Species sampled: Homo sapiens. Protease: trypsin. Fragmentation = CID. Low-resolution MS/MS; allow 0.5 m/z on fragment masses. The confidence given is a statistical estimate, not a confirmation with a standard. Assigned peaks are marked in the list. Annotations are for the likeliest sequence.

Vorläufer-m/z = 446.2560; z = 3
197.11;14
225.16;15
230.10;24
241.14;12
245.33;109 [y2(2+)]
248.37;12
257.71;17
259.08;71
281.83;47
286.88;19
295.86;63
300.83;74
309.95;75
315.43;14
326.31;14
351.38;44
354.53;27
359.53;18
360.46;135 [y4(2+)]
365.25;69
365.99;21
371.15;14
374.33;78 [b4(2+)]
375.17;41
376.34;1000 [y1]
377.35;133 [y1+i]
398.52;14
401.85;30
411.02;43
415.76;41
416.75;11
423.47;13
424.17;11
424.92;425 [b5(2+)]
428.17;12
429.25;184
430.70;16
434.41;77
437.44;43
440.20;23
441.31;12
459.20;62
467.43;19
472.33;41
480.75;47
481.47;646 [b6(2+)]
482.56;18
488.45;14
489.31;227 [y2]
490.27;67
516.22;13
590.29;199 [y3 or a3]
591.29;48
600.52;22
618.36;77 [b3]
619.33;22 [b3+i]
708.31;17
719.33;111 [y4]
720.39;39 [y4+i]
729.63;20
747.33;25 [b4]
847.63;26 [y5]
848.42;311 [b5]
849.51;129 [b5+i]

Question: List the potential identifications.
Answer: (+229.16)-EMQETLK(+229.16), probability 0.95

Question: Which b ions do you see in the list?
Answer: b3, b4, b5 and b6.

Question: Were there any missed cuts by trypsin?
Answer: Missed sites: 0.

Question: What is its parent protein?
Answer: Golgin subfamily A member 4 (GOLGA4, Q13439), residues 965 to 971.